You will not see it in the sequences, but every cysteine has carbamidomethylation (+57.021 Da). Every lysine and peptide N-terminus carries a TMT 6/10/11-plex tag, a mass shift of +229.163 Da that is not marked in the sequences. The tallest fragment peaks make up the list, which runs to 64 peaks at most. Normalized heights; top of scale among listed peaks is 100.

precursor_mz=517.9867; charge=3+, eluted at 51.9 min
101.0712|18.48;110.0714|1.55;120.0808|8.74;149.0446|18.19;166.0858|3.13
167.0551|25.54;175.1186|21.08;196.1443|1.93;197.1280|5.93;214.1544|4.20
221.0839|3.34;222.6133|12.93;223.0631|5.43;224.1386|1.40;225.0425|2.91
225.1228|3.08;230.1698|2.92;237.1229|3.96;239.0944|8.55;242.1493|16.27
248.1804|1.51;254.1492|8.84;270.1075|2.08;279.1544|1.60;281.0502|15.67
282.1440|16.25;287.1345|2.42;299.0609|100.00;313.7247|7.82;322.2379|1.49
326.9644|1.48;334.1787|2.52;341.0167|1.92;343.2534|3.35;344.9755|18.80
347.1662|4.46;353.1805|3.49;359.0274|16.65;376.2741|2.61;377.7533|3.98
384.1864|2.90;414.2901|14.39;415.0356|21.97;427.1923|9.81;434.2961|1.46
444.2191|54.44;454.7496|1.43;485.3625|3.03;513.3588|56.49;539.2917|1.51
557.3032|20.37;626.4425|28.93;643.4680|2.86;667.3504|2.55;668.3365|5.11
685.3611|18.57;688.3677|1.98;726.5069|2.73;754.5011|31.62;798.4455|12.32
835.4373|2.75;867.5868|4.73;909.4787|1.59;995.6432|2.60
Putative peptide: LAVLQLQLPGDR
Confidence: 99%
Elemental formula: C67[13C]4H123N18[15N]O19 | Theoretical neutral mass: 1550.9347 Da | Error: +2.3 ppm | Bond coverage: 10 of 11 | Measured neutral mass: 1550.938 Da
Peak assignments:
101.0712|18.48 = immonium Q;110.0714|1.55 = ?;120.0808|8.74 = ?;149.0446|18.19 = ?;166.0858|3.13 = ?
167.0551|25.54 = ?;175.1186|21.08 = y1+;196.1443|1.93 = ?;197.1280|5.93 = ?;214.1544|4.20 = int LQ-CO
221.0839|3.34 = ?;222.6133|12.93 = y4++;223.0631|5.43 = ?;224.1386|1.40 = ?;225.0425|2.91 = ?
225.1228|3.08 = ?;230.1698|2.92 = tag ion;237.1229|3.96 = ?;239.0944|8.55 = ?;242.1493|16.27 = int LQ
248.1804|1.51 = ?;254.1492|8.84 = ?;270.1075|2.08 = int PGD;279.1544|1.60 = y5++;281.0502|15.67 = ?
282.1440|16.25 = ?;287.1345|2.42 = ?;299.0609|100.00 = ?;313.7247|7.82 = ?;322.2379|1.49 = ?
326.9644|1.48 = ?;334.1787|2.52 = y6-H2O++;341.0167|1.92 = ?;343.2534|3.35 = b1+;344.9755|18.80 = ?
347.1662|4.46 = y3+;353.1805|3.49 = ?;359.0274|16.65 = ?;376.2741|2.61 = ?;377.7533|3.98 = ?
384.1864|2.90 = ?;414.2901|14.39 = b2+;415.0356|21.97 = ?;427.1923|9.81 = y4-NH3+;434.2961|1.46 = ?
444.2191|54.44 = y4+;454.7496|1.43 = y8-H2O++;485.3625|3.03 = a3+;513.3588|56.49 = b3+;539.2917|1.51 = y5-H2O+
557.3032|20.37 = y5+;626.4425|28.93 = b4+;643.4680|2.86 = ?;667.3504|2.55 = y6-H2O+;668.3365|5.11 = y6-NH3+
685.3611|18.57 = y6+;688.3677|1.98 = ?;726.5069|2.73 = a5+;754.5011|31.62 = b5+;798.4455|12.32 = y7+
835.4373|2.75 = ?;867.5868|4.73 = b6+;909.4787|1.59 = y8-NH3+;995.6432|2.60 = b7+

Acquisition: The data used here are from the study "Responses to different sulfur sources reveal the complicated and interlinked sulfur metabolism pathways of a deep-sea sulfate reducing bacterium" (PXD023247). The specimen is from Oceanidesulfovibrio marinus. Experimental condition: run type: fraction series; strain: CS1; material: cells. Protease for the digest: trypsin. Fragment spectra were generated by HCD and measured on Q Exactive Plus.